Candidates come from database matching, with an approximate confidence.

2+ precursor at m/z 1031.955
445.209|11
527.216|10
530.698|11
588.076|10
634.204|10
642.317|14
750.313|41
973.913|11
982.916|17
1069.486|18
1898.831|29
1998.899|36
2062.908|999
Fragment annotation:
1069.486,y10
750.313,b6
973.913,y17-NH3 2+
2062.908,precursor
Peptide call: VPM[Oxidation]ENYFPDYTGGSDINK [low]

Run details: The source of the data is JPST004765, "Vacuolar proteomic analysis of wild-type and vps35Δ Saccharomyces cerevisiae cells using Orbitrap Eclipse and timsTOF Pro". The sample was taken from Saccharomyces cerevisiae. Recorded for this sample: strain: BY4741; material: isolated vacuoles; genotype: wild type; time: stationary phase. Digestion of the proteins employed trypsin.